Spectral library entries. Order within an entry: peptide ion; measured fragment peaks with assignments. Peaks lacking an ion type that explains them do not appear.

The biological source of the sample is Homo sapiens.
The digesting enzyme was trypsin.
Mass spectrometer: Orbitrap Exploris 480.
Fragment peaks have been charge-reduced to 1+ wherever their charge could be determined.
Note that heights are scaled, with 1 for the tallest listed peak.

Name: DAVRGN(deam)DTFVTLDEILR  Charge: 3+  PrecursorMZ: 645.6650
[158.09,0.03] [y1-NH3]
[159.08,0.04] [a2]
[173.13,0.05] [VT-CO internal]
[175.12,0.26] [y1]
[183.11,0.04] [VT-H2O internal]
[187.07,0.04] [b2]
[187.14,0.24] [TL-CO internal]
[197.13,0.06] [TL-H2O internal]
[201.12,0.10] [VT internal]
[215.14,0.08] [TL internal]
[229.12,0.03] [LD internal]
[245.08,0.05] [DE internal]
[271.18,0.06] [y2-NH3]
[288.20,0.08] [y2]
[330.17,0.03] [TLD internal]
[358.16,0.06] [LDE internal]
[401.29,0.12] [y3]
[406.68,0.03] [b8-H2O++]
[415.69,0.03] [b8++]
[442.24,0.03] [b4]
[459.21,0.04] [TLDE internal]
[512.32,0.02] [y4-H2O]
[530.33,0.32] [y4]
[580.27,0.03] [b11-H2O++]
[589.28,0.06] [b11++]
[614.29,0.06] [b6]
[628.33,0.02] [y5-NH3]
[729.32,0.31] [b7]
[758.44,0.44] [y6]
[802.37,0.02] [a8]
[812.35,0.24] [b8-H2O]
[830.36,0.61] [b8]
[841.48,0.03] [y7-H2O]
[859.49,1.00] [y7]
[940.54,0.04] [y8-H2O]
[949.44,0.26] [a9]
[958.56,0.27] [y8]
[959.42,0.04] [b9-H2O]
[977.43,0.77] [b9]
[1048.50,0.13] [a10]
[1076.50,0.14] [b10]
[1159.54,0.12] [b11-H2O]
[1177.55,0.05] [b11]
Assignment confidence: very high, 98%